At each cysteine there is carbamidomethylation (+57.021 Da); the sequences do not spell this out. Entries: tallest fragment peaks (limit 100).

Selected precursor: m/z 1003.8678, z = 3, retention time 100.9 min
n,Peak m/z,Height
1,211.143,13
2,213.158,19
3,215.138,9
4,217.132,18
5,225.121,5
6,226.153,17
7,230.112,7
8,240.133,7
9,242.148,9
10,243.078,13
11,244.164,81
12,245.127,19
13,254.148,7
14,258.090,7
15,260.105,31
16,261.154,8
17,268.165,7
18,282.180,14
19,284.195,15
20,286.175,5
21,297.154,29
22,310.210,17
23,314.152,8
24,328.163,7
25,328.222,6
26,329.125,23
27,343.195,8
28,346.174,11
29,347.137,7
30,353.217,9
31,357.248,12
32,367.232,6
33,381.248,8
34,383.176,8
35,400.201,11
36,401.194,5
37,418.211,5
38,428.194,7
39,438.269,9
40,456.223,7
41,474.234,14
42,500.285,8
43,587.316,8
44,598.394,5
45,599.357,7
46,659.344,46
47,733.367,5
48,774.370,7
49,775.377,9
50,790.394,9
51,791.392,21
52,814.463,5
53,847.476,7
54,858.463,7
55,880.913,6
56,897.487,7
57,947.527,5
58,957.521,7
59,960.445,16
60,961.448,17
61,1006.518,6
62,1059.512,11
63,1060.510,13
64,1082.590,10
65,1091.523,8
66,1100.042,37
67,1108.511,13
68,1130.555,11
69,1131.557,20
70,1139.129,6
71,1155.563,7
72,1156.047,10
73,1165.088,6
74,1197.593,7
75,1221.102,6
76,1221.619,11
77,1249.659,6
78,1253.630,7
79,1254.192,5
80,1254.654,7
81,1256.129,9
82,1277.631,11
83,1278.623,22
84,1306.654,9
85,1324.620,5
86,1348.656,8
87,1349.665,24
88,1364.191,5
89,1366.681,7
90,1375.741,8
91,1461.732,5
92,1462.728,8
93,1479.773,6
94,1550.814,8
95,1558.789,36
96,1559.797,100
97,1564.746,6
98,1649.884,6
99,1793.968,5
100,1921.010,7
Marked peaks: 244.164 y2 +PK, 357.248 y3 +I, 598.394 y5 +QI, 814.463 y7 +TD, 1793.968 y16, 897.487 y16(2+), 1082.590 y20(2+), 1139.129 y21(2+) +L, 1375.741 y25(2+), 260.105 b2 +MQ, 226.153 y2-H2O, 243.078 b2-NH3, 1197.593 b22-H2O(2+)
Possible peptides:
1. MQPFTQLTGLVAPLDRVNVDTDQIIPK | 90%
Elemental formula: C134H221N35O41S
Mass error: -6.3 ppm
Protein's organism: Nitrospira moscoviensis
Likely also present: AGMSVPIAFAVWDGANIER (2+, m/z 1002.50): 347.137 b4, 659.344 y6, 774.370 y7, 960.445 y8, 1059.512 y9, 1130.555 y10, 1348.656 y12, 1461.732 y13, 1558.789 y14

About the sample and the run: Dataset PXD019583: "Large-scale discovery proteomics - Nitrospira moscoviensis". The origin of the sample is Nitrospira moscoviensis. Conditions of this sample: run type: fraction series; strain: M-1; genome: NZ_CP011801.1; material: cells; medium: NOB mineral salts medium with nitrite; setting: membrane bioreactor, steady state; extract: soluble protein fraction, high pH reversed-phase fractionated; fraction: high pH fraction 7. Proteins were subjected to digestion with trypsin. The instrument in this experiment was Q Exactive.